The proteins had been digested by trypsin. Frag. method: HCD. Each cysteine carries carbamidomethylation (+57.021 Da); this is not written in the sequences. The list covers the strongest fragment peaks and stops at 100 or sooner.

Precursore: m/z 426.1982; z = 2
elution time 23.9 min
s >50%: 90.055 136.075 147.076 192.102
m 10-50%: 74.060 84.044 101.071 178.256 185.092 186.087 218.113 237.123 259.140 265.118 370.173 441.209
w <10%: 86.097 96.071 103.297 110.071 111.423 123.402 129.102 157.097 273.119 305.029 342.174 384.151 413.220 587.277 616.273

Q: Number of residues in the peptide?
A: Residue count: 9.

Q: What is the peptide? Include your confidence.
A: YTPSGQAGA 0.98

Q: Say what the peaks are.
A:
- immonium T, 74.060
- immonium Q-NH3, 84.044
- y1+, 90.055
- immonium Q, 101.071
- immonium Y, 136.075
- y2+, 147.076
- PS-CO internal, 157.097
- PS internal, 185.092
- GQ internal, 186.087
- y3+, 218.113
- a2+, 237.123
- b2+, 265.118
- SGQ internal, 273.119
- PSGQ internal, 370.173
- PSGQA internal, 441.209
- y7+, 587.277
- b6-H2O+, 616.273

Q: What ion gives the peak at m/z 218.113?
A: The ion observed at m/z 218.113 is y3+. It represents the last 3 residues (AGA), charge 1+.

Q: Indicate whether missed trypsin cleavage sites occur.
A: Missed cleavages: none.